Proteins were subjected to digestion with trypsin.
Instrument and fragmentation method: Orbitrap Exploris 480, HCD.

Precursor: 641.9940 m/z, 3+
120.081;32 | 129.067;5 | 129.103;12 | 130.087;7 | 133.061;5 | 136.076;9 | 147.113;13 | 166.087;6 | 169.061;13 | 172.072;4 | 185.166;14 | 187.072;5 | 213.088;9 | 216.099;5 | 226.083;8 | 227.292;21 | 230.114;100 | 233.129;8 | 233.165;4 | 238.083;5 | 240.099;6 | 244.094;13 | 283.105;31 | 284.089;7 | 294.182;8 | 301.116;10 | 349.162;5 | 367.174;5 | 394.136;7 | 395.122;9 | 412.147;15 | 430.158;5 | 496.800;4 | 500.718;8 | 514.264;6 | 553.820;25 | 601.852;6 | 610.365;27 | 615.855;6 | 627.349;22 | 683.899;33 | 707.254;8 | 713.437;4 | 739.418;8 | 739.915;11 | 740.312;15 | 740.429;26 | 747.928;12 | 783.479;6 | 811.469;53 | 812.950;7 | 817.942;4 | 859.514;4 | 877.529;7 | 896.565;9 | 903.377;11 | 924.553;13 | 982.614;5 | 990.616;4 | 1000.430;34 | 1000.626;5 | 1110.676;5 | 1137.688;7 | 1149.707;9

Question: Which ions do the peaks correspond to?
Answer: y(1) +K = 147.113 | y(2) +F = 294.182 | y(6) = 740.312 | y(7) +Y = 903.377 | y(8) +P = 1000.430 | y(8)^2+ = 500.718 | b(4) = 514.264 | b(5) +I = 627.349 | b(6) +L = 740.429 | b(7) +A = 811.469 | b(8) +L = 924.553 | y(1)-H2O = 129.103 | y(1)-NH3 = 130.087 | a(7) = 783.479 | a(8) = 896.565 | PYSEDD internal = 707.254 | immonium F = 120.081 | immonium Y = 136.076

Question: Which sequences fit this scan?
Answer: RIDEILALPYSEDDFK
P(correct): 0.99

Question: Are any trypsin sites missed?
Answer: The sequence shows 1: after R1.

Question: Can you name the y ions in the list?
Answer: y1, y2, y6, y7 and y8.

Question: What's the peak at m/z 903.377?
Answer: m/z 903.377 is assigned as y(7), that is, the last 7 residues (YSEDDFK), charge 1+.